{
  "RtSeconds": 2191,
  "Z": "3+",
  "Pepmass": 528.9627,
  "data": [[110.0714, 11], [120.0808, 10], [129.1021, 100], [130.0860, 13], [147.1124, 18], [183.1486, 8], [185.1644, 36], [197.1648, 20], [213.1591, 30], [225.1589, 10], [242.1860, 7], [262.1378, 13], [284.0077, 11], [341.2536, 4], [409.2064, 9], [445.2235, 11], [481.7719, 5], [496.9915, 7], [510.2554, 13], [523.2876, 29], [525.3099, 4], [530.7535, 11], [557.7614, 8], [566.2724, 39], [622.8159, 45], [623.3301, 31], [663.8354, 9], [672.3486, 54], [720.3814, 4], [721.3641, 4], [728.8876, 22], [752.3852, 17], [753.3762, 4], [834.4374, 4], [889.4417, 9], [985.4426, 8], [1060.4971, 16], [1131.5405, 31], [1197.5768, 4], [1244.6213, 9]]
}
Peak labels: {"immonium H": 110.0714, "immonium F": 120.0808, "y1-H2O": 129.1021, "y1-NH3": 130.0860, "y1": 147.1124, "internal-IV-CO": 185.1644, "internal-IV": 213.1591, "b2-NH3": 225.1589, "b2": 242.1860, "y2": 262.1378, "b3": 341.2536, "y3": 409.2064, "y7(2+)": 445.2235, "b9(2+)": 481.7719, "y4": 510.2554, "p-NH3(3+)": 523.2876, "y9(2+)": 530.7535, "y10-NH3(2+)": 557.7614, "y10(2+)": 566.2724, "y11(2+)": 622.8159, "y5": 623.3301, "y12-NH3(2+)": 663.8354, "y12(2+)": 672.3486, "y13-NH3(2+)": 720.3814, "y13(2+)": 728.8876, "y6": 752.3852, "y7": 889.4417, "y9": 1060.4971, "y10": 1131.5405, "y11": 1244.6213}
Best match: KIVIAGNHELTFDK, probability 99%
Mods: none
Elemental formula: C72H117N19O21
Calculated mass: 1583.8671 Da
Share of listed intensity explained: 89%
Source protein: Metallophosphoesterase MPPED2 (MPPED2, Q15777)
Location: 111-124
Observed mass: 1583.866 Da
Order not fixed by the main ion series: G6-N7

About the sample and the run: Taxon: Homo sapiens. For these spectra the fragmentation method was HCD.